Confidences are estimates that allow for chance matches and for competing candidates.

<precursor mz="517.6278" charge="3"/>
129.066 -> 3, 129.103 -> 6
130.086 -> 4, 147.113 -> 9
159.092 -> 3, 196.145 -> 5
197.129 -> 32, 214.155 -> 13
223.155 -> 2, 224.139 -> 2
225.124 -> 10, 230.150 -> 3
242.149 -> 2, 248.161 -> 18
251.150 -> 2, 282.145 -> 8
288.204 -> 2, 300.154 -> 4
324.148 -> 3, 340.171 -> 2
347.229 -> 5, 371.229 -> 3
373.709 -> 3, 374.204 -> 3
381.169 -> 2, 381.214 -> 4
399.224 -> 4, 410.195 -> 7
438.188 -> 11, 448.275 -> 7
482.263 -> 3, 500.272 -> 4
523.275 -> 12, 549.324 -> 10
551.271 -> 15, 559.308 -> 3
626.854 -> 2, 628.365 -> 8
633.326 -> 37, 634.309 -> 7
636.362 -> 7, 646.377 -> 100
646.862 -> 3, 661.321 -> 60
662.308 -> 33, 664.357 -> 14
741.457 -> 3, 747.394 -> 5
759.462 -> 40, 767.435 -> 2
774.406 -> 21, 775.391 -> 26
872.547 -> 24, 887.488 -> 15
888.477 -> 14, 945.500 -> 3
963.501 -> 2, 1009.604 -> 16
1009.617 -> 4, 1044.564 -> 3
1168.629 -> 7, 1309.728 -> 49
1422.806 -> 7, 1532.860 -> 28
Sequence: QLGGWHILPTTVTK
Estimated confidence: 99%
Also possible: none in contention
Matched intensity: 72%
Bonds covered: 12 of 13
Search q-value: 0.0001
From protein: Endothelin-converting enzyme homolog isoform X1 (LOC113498286, A0A7E5W0I6)
Taxon: Trichoplusia ni
Observed mass: 1549.862 Da
Stretches of unproven order: G4-W5
Matched peaks:
129.066 -> 3 unassigned, 129.103 -> 6 y1-H2O
130.086 -> 4 y1-NH3, 147.113 -> 9 y1
159.092 -> 3 imm. W, 196.145 -> 5 unassigned
197.129 -> 32 unassigned, 214.155 -> 13 a2
223.155 -> 2 internal HI-CO, 224.139 -> 2 b2-H2O
225.124 -> 10 b2-NH3, 230.150 -> 3 y2-H2O
242.149 -> 2 b2, 248.161 -> 18 y2
251.150 -> 2 internal HI, 282.145 -> 8 b3-NH3
288.204 -> 2 unassigned, 300.154 -> 4 internal PTT
324.148 -> 3 internal WH, 340.171 -> 2 b6++
347.229 -> 5 y3, 371.229 -> 3 y7-H2O++
373.709 -> 3 unassigned, 374.204 -> 3 unassigned
381.169 -> 2 internal GWH, 381.214 -> 4 unassigned
399.224 -> 4 internal PTTV, 410.195 -> 7 unassigned
438.188 -> 11 internal GGWH, 448.275 -> 7 y4
482.263 -> 3 unassigned, 500.272 -> 4 internal PTTVT
523.275 -> 12 unassigned, 549.324 -> 10 y5
551.271 -> 15 unassigned, 559.308 -> 3 unassigned
626.854 -> 2 y11++, 628.365 -> 8 y6-H2O
633.326 -> 37 unassigned, 634.309 -> 7 unassigned
636.362 -> 7 unassigned, 646.377 -> 100 y6
646.862 -> 3 unassigned, 661.321 -> 60 b6-H2O
662.308 -> 33 b6-NH3, 664.357 -> 14 unassigned
741.457 -> 3 y7-H2O, 747.394 -> 5 unassigned
759.462 -> 40 y7, 767.435 -> 2 unassigned
774.406 -> 21 b7-H2O, 775.391 -> 26 b7-NH3
872.547 -> 24 y8, 887.488 -> 15 b8-H2O
888.477 -> 14 b8-NH3, 945.500 -> 3 unassigned
963.501 -> 2 unassigned, 1009.604 -> 16 y9
1009.617 -> 4 unassigned, 1044.564 -> 3 unassigned
1168.629 -> 7 unassigned, 1309.728 -> 49 y12
1422.806 -> 7 y13, 1532.860 -> 28 unassigned

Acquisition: Organisms in this study: Spodoptera frugiperda and Trichoplusia ni. Sample details: strain: High Five; material: cells; extract: tryptic peptides, high pH reversed-phase prefractionated; method: MaxQuant Andromeda peak list, HCD FTMS. For digestion, trypsin was used. Fragments with a clear isotope pattern were recalculated as singly charged ions.